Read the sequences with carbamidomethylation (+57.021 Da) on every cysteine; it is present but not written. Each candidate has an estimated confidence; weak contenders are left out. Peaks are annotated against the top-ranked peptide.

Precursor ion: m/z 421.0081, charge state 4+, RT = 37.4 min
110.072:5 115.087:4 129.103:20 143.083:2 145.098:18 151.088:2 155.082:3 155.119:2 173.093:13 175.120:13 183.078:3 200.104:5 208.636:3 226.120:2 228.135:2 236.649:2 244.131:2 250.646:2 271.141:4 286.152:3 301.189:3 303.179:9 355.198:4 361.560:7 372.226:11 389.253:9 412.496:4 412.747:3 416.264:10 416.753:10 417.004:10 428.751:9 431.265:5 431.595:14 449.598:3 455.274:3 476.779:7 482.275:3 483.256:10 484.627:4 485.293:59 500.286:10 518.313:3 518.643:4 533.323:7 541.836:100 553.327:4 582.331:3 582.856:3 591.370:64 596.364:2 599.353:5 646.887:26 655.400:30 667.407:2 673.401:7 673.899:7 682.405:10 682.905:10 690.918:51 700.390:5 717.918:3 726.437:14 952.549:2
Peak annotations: y1 +R (175.12) | y2 +Q (303.18) | y3 +I (416.26) | y3^2+ (208.64) | y4 +H (553.33) | y5 +F (700.39) | y6^2+ +R (428.75) | y7^2+ +I (485.29) | y8^2+ +L (541.84) | y8^3+ (361.56) | y9^2+ +V (591.37) | y10^2+ +Q (655.40) | y11^2+ +A (690.92) | y12^2+ +A (726.44) | y12^3+ (484.63) | y13^3+ +T (518.31) | b3 +KTA (301.19) | b4 +A (372.23) | b5 +Q (500.29) | b5^2+ (250.65) | b6 +V (599.35) | y2-17 (286.15) | y7-17 (952.55) | y7-17^2+ (476.78) | y8-17^2+ (533.32) | y9-17^2+ (582.86) | y10-17^2+ (646.89) | y11-17^2+ (682.41) | y12-17^2+ (717.92) | b4-17 (355.20) | b5-18 (482.28) | b5-17 (483.26) | b6-17 (582.33) | precursor-17^4+ (416.75) | internal-AA-28 (115.09) | internal-AA (143.08) | internal-TA-28 (145.10) | internal-TA-18 (155.08) | internal-TA (173.09) | internal-AQ (200.10) | internal-TAA-18 (226.12) | internal-QV (228.14) | internal-TAA (244.13) | internal-AAQ (271.14) | H immonium (110.07) | precursor-17^4+ M+1 (417.00) | y13^3+ M+1 (518.64) | y11-17^2+ M+1 (682.91)
Peptide call: KTAAQVLIRFHIQR
Conf.: firm, 99%
Modified residues: none
Elemental formula: C76H129N25O18
Calculated mass: 1679.9947 Da
Precursor error: +5.1 ppm
Backbone bonds with an ion: 13 of 13
Observed mass: 1680.003 Da
Residues whose order the peaks leave open: none

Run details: Sample source (organism): Homo sapiens. Proteins were proteolysed with trypsin. Fragmentation used: HCD.